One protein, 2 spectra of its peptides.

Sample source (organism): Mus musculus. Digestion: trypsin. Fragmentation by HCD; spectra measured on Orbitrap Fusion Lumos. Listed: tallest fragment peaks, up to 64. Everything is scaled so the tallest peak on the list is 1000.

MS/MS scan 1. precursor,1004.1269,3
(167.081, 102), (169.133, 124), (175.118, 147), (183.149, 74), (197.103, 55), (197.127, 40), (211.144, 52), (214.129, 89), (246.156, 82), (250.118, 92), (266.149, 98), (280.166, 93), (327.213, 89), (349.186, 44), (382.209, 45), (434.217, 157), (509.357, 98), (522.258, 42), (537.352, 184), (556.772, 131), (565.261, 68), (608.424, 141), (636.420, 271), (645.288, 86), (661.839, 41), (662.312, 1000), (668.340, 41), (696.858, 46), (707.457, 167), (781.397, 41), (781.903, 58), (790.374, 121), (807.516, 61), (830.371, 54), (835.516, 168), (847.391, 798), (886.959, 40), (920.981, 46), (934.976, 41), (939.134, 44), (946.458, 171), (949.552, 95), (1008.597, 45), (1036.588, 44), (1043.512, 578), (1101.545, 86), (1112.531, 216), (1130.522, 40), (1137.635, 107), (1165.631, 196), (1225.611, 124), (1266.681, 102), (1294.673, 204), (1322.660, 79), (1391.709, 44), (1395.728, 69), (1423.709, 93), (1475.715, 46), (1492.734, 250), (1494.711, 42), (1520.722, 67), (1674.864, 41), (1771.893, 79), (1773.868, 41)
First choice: GRIPIVAQNSEEES(ph)PLS(ph)PVGQPMGMAR (99%)
Explained peaks: y1+ (175.118), y2+ (246.156), y4+ (434.217), y5+ (565.261), y6+ (662.312), y7+ (790.374), y8+ (847.391), y9+ (946.458), y10+ (1043.512), y10++ (522.258), b2+ (214.129), b3+ (327.213), b5+ (537.352), b6+ (636.420), b7+ (707.457), b8+ (835.516), b9+ (949.552), b10+ (1036.588), b11+ (1165.631), b12+ (1294.673), b13+ (1423.709), y6-NH3+ (645.288), y8-NH3+ (830.371), y11-H3PO4+ (1112.531), y11-H3PO4++ (556.772), y12-H3PO4+ (1225.611), y13-H3PO4+ (1322.660), y13-H3PO4++ (661.839), b2-NH3+ (197.103), b14-H3PO4+ (1492.734), a5+ (509.357), a6+ (608.424), a8+ (807.516), a10+ (1008.597), a11+ (1137.635), a12+ (1266.681), a13+ (1395.728), int. PV-CO (169.133), int. IP-CO (183.149), int. PV (197.127), int. IP (211.144), int. PVGQ (382.209)

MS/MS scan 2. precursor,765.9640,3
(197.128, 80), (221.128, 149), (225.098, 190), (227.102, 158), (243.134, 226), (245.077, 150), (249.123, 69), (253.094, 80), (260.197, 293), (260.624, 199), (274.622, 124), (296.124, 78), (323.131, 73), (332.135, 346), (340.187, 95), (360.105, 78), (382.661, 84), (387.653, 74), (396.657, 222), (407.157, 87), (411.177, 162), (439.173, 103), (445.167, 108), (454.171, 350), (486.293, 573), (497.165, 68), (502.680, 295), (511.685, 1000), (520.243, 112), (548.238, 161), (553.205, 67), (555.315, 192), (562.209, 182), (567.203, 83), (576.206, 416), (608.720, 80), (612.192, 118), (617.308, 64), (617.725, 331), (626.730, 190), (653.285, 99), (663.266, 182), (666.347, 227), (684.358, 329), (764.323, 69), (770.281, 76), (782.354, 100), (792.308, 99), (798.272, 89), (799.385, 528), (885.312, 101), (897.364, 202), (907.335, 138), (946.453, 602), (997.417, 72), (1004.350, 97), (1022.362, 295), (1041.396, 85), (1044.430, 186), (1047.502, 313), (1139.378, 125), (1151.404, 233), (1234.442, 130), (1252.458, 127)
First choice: HSWHDEDDETFDES(ph)PELK (99%)
Explained peaks: y2+ (260.197), y4+ (486.293), y7+ (897.364), y8+ (1044.430), b2+ (225.098), b3+ (411.177), b4+ (548.238), b4++ (274.622), b5+ (663.266), b5++ (332.135), b6+ (792.308), b6++ (396.657), b7+ (907.335), b7++ (454.171), b8+ (1022.362), b8++ (511.685), b9+ (1151.404), b9++ (576.206), b10+ (1252.458), b10++ (626.730), y5-H3PO4+ (555.315), y6-H3PO4+ (684.358), y6-H2O+ (764.323), y7-H3PO4+ (799.385), y8-H3PO4+ (946.453), y9-H3PO4+ (1047.502), b5-H2O++ (323.131), b6-H2O++ (387.653), b7-H2O++ (445.167), b8-H2O+ (1004.350), b8-H2O++ (502.680), b9-H2O++ (567.203), b10-H2O+ (1234.442), b10-H2O++ (617.725), a4+ (520.243), int. TF-CO (221.128), int. PE (227.102), int. EL (243.134), int. DE (245.077), int. TF (249.123), int. HD (253.094), int. PEL (340.187), int. DED (360.105), int. WHD (439.173), int. HDED (497.165)

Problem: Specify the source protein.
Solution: Protein piccolo (Pclo, Q9QYX7).